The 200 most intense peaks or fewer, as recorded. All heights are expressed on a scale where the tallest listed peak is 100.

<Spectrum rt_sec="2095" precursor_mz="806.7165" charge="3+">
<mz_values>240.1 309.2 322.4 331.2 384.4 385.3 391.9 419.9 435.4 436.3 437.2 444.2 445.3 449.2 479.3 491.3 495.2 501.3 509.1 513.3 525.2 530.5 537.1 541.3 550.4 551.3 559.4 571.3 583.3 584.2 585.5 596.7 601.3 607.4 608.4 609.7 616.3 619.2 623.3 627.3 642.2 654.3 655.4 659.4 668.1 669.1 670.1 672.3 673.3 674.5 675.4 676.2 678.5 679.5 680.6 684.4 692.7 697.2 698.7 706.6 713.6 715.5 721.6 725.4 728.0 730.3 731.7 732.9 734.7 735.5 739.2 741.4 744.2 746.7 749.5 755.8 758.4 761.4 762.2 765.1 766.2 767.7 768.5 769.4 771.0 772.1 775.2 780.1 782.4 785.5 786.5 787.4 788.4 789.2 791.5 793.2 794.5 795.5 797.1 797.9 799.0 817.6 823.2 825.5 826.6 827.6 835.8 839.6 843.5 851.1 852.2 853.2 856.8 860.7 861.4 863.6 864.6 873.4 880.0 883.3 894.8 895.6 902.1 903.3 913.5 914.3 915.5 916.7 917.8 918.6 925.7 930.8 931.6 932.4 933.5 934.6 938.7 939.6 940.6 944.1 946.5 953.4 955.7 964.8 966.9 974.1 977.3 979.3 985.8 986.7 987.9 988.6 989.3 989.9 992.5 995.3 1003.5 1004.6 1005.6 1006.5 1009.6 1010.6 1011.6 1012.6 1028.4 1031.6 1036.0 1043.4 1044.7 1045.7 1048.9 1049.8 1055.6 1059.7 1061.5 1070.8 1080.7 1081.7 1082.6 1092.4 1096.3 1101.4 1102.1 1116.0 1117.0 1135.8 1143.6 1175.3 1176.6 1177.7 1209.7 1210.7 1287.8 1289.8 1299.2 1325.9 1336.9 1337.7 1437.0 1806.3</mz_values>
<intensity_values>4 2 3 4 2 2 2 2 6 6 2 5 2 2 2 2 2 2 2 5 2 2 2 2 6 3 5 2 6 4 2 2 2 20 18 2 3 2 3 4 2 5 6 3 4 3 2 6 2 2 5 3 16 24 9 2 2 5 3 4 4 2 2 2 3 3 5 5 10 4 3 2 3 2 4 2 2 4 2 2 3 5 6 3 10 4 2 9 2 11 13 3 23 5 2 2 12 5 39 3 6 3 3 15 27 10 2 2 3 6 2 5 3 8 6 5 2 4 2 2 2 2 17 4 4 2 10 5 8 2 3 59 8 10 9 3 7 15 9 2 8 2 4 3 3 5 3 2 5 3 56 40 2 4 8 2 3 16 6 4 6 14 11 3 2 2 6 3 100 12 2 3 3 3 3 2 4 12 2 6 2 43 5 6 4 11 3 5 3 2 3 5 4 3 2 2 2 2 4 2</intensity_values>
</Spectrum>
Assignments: b3 at 331.2; b4 at 444.2; b5 at 559.4; b6 at 616.3; y6 at 730.3; y20+++ at 734.7; y14++ at 797.1; b8 at 826.6; b8 isotope at 827.6; y16++ at 902.1; b9 at 913.5; y17++ at 930.8; y8 at 946.5; y18++ at 987.9; y19++ at 1044.7; y20++ at 1101.4
Assignment: GC[+57.0215]IIDGPLSMDLSISEMSVEHK
Match confidence: 90%
Calculated mass: 2417.1277 Da
Precursor error: +0.0 ppm
Explained intensity: 31%
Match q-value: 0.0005
Neutral mass: 2417.128 Da

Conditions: The sample analysed here came from Eubacterium limosum. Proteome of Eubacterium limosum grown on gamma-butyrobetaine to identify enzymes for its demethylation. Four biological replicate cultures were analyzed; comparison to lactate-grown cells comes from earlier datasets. Recorded for this sample: strain: ATCC 8486; genome: CP019962.1; material: cells; treatment: gamma-butyrobetaine as growth substrate; dose: 50 mM; medium: defined anaerobic low salt medium. Protease: trypsin. MS used: Orbitrap Fusion. Low-resolution MS/MS; allow 0.5 m/z on fragment masses.